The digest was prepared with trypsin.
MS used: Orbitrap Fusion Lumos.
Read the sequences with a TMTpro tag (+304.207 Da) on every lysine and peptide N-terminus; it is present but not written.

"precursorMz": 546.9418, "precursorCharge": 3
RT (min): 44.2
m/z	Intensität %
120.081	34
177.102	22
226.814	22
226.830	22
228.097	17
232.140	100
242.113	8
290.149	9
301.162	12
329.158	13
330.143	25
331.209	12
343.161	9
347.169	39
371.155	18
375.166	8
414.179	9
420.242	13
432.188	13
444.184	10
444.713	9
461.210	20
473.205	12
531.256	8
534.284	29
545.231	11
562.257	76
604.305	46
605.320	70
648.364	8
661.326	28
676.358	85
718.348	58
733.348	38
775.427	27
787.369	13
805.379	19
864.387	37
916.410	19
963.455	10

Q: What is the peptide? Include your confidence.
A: DNAAVMEGSEVGR
Est. probability: 0.99

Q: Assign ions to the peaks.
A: 232.140 [y2] | 331.209 [y3] | 420.242 [b1] | 534.284 [b2] | 604.305 [y6] | 605.320 [b3] | 648.364 [a4] | 676.358 [b4] | 733.348 [y7] | 775.427 [b5] | 864.387 [y8] | 963.455 [y9]

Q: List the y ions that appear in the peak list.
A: y2, y3, y6, y7, y8 and y9.

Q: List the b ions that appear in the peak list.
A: b1, b2, b3, b4 and b5.

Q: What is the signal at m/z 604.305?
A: m/z 604.305 is due to y6, that is, the last 6 residues (GSEVGR), charge 1+.

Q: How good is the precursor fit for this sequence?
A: By calculation the m/z is 546.9407, which means an error of +1.9 ppm.